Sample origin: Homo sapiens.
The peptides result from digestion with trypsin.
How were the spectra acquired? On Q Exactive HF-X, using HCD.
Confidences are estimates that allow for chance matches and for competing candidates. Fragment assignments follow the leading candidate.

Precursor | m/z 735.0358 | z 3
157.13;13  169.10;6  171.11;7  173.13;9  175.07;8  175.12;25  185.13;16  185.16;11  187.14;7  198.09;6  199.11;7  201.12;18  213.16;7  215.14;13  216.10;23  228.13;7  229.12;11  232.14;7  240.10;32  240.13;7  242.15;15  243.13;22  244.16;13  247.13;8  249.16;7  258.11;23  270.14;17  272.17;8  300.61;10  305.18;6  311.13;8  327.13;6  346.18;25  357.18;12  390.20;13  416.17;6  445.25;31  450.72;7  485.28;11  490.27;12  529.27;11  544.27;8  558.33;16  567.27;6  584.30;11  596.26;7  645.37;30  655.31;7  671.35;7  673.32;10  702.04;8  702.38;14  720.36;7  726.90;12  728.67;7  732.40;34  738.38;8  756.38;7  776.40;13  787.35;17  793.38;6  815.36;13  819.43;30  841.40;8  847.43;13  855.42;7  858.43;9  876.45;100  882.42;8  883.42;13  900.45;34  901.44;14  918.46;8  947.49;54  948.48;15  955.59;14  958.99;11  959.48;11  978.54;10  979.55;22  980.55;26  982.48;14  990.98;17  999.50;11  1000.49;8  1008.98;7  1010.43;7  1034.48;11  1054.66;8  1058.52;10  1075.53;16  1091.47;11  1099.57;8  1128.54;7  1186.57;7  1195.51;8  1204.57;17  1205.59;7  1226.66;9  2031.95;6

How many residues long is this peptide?
21 residues in total.

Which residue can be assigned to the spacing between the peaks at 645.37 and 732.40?
The observed gap, 87.03, agrees with the residue mass of serine (S), 87.03.

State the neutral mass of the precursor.
2202.086 Da, the result of (m/z minus 1.00728) times 3.

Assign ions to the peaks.
internal-SL-CO = 173.13 | b2 = 175.07 | y1 = 175.12 | internal-LV-CO = 185.16 | internal-AGS-H2O = 198.09 | internal-SL = 201.12 | internal-LV = 213.16 | internal-AGS = 216.10 | internal-NL = 228.13 | internal-VE = 229.12 | y2 = 232.14 | internal-QE-H2O = 240.10 | internal-LQ = 242.15 | internal-QE = 258.11 | b3-H2O = 270.14 | y3 = 346.18 | internal-ENL = 357.18 | y4 = 445.25 | y11-H2O^2 = 529.27 | b5 = 544.27 | y5 = 558.33 | y6 = 645.37 | b6-H2O = 655.31 | b6 = 673.32 | y7 = 732.40 | b7 = 787.35 | y8 = 819.43 | y9-H2O = 858.43 | y9 = 876.45 | b8-H2O = 882.42 | b8-NH3 = 883.42 | b8 = 900.45 | y10 = 947.49 | b9-NH3 = 982.48 | b9 = 999.50 | y20^2 = 1058.52 | y11 = 1075.53 | b10 = 1128.54 | y12-H2O = 1186.57 | y12 = 1204.57

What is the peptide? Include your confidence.
SSLQQENLVEQAGSSSLVNGR - 0.99

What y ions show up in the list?
y1, y2, y3, y4, y5, y6, y7, y8, y9, y10, y11, y12 and y20.

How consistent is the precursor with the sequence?
That is an error of -0.9 ppm, since the calculated m/z is 735.0365.

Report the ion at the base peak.
The identity of the m/z 876.45 peak is y9: the last 9 residues (GSSSLVNGR), charge 1+.

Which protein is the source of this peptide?
MICAL-like protein 1 (MICALL1, Q8N3F8), residues 323 to 343.